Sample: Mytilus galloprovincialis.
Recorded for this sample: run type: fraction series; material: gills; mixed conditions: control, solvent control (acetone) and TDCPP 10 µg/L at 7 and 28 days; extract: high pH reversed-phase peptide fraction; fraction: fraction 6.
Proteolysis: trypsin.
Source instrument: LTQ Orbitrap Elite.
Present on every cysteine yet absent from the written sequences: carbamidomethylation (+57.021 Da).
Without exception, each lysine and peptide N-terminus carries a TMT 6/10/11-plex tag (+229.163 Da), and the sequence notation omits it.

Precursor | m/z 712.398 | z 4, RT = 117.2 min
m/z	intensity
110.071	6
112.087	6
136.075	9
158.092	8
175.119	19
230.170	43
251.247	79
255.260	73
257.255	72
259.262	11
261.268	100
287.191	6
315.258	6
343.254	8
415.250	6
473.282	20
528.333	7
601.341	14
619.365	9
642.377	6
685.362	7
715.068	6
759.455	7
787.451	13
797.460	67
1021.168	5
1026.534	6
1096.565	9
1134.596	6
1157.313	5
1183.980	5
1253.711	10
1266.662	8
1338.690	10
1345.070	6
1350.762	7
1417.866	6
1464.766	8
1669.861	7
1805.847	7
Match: GQLNKYESLELCRPVLQQGR
Confidence: 0.90
Mods: only the fixed ones
Elemental formula: C118[13C]8H210N34[15N]2O36S
Bonds covered: 7 of 19
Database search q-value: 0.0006
From protein: Clathrin heavy chain (MGAL_10B026917, A0A8B6GYC9)
Residues: 431-450
Measured neutral mass: 2845.563 Da
Ion assignments: 112.087 R-NH3 immonium, 136.075 Y immonium, 158.092 y1-NH3, 175.119 y1, 230.170 tag ion, 287.191 b1, 415.250 b2, 528.333 b3, 601.341 y5, 642.377 b4, 797.460 y7, 1096.565 y9-NH3, 1338.690 y11-NH3